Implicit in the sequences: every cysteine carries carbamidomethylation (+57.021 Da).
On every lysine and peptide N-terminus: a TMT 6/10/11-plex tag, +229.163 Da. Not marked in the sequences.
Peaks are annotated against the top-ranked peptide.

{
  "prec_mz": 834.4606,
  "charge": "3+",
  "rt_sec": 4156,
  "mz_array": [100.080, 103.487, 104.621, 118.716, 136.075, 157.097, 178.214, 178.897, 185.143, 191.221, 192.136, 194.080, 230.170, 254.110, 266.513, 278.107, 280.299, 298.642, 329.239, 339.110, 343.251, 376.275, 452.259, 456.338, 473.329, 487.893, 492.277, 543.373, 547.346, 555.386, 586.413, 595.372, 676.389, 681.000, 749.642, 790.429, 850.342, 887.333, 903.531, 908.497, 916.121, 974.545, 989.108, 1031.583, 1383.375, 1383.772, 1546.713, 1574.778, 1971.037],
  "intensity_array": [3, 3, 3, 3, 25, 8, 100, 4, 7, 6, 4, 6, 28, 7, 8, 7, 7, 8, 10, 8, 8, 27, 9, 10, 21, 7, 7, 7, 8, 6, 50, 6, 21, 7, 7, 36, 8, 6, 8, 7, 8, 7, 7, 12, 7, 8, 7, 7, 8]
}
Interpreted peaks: 586.41 y3; 790.43 b5; 230.17 whole tag; 376.28 y1; 676.39 b4; 1031.58 b8; 329.24 b1; 547.35 b3; 974.55 b7
Likeliest peptide: VFAENLAGLSNPSPSSDPIK
ID confidence: 90%
Competing matches: -
Chemical formula: C106[13C]8H183N25[15N]2O35; Precursor error: +0.8 ppm; Matched intensity: 34%; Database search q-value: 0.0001; Residues the ladder does not order: F2-A3, L6-A7, L9-D17, P18-I19

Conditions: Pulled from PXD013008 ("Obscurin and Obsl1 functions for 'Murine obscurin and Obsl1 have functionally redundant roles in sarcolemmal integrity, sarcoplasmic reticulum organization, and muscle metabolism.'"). Source species: Mus musculus. Experimental condition: run type: fraction series; material: tibialis anterior muscle. The digest was prepared with trypsin. Run on LTQ Orbitrap Elite, fragmented with HCD.